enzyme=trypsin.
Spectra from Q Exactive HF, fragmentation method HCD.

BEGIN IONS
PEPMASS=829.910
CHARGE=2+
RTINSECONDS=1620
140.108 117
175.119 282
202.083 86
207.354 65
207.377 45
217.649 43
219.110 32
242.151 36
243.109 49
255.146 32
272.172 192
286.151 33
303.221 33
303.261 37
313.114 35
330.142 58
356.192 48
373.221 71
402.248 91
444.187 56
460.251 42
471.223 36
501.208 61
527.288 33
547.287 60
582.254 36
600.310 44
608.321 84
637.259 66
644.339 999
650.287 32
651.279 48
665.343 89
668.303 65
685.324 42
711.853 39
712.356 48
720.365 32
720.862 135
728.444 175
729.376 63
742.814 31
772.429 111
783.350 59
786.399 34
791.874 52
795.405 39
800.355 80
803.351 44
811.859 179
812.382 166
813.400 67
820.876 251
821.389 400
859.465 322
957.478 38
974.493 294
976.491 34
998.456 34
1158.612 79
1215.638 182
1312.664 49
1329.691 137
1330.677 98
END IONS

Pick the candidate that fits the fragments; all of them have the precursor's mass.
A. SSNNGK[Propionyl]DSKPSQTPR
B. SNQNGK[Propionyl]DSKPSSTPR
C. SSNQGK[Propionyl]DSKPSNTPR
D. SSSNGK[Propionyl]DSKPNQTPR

It's B: SNQNGK[Propionyl]DSKPSSTPR.

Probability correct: 0.90
Peak identities:
175.119  y1
202.083  b2
242.151  internal GK[Propionyl]
243.109  internal NQ
255.146  y2-NH3
272.172  y2
313.114  b3-NH3
330.142  b3
356.192  y3-NH3
373.221  y3
444.187  b4
460.251  y4
471.223  internal NGK[Propionyl]D
501.208  b5
547.287  y5
608.321  y11^2+
644.339  y6
665.343  y12^2+
668.303  b6-NH3
685.324  b6
720.365  y13-H2O^2+
720.862  y13-NH3^2+
729.376  y13^2+
772.429  y7
786.399  y14^2+
800.355  b7
821.389  parent-NH3^2+
859.465  y8
957.478  y9-NH3
974.493  y9
998.456  b9-NH3
1158.612  y10
1215.638  y11
1312.664  y12-NH3
1329.691  y12